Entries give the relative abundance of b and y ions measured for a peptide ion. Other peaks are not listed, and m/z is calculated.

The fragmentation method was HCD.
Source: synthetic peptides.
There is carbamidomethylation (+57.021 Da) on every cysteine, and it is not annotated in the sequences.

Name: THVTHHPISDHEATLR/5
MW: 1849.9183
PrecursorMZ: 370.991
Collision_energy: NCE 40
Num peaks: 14
175.119 999 y1
239.114 749 b2
288.203 291 y2
338.182 416 b3
357.178 42 b6²⁺
363.698 208 y6²⁺
389.251 291 y3
439.230 125 b4
460.288 541 y4
464.728 83 y8²⁺
576.289 83 b5
589.330 416 y5
726.389 83 y6
928.448 42 y8

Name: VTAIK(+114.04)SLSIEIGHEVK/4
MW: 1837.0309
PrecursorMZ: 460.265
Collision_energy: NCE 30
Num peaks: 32
147.113 450 y1
201.123 879 b2
228.134 20 y6³⁺
246.181 350 y2
256.645 60 y4²⁺
272.160 80 b3
285.156 90 y5²⁺
341.698 180 y6²⁺
375.224 100 y3
385.245 100 b4
406.219 210 y7²⁺
462.761 260 y8²⁺
485.272 120 y12³⁺
506.277 559 y9²⁺
512.283 300 y4
522.966 110 y13³⁺
546.646 110 y14³⁺
562.819 140 y10²⁺
569.304 999 y5
580.328 90 y15³⁺
606.335 280 y11²⁺
627.382 70 b5
682.388 809 y6
714.414 140 b6
727.404 350 y12²⁺
732.414 30 b13²⁺
783.946 140 y13²⁺
811.431 999 y7
924.515 220 y8
1011.547 240 y9
1124.631 40 y10
1211.663 70 y11

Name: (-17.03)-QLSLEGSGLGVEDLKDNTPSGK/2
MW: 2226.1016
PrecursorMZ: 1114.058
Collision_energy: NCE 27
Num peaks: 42
147.113 70 y1
204.134 120 y2
291.166 50 y3
312.155 80 b3
388.219 999 y4
425.239 320 b4
489.267 150 y5
554.282 370 b5
602.296 20 y11²⁺
603.310 300 y6
611.304 240 b6
680.341 140 y13²⁺
698.336 90 b7
718.337 300 y7
736.883 70 y14²⁺
755.357 130 b8
765.394 230 y15²⁺
808.910 160 y16²⁺
837.421 609 y17²⁺
846.432 220 y8
868.441 150 b9
901.942 230 y18²⁺
920.452 40 b18²⁺
925.463 140 b10
958.484 120 y19²⁺
959.516 340 y9
1002.000 150 y20²⁺
1024.531 70 b11
1074.543 230 y10
1203.585 390 y11
1268.600 40 b13
1302.654 120 y12
1359.675 569 y13
1381.685 40 b14
1472.759 80 y14
1529.781 170 y15
1616.813 40 y16
1624.807 90 b16
1673.834 180 y17
1738.849 50 b17
1802.877 40 y18
1839.897 80 b18

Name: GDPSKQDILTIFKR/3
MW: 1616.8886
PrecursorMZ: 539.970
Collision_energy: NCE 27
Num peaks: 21
173.056 238 b2
175.119 95 y1
282.187 95 y4²⁺
303.214 48 y2
332.711 286 y5²⁺
389.253 238 y6²⁺
421.206 143 b8²⁺
445.795 143 y7²⁺
450.282 428 y3
477.748 95 b9²⁺
528.272 95 b10²⁺
563.366 381 y4
567.338 95 y9²⁺
631.385 143 y10²⁺
664.414 999 y5
674.901 286 y11²⁺
723.427 952 y12²⁺
728.321 286 b7
777.498 333 y6
841.405 428 b8
954.489 95 b9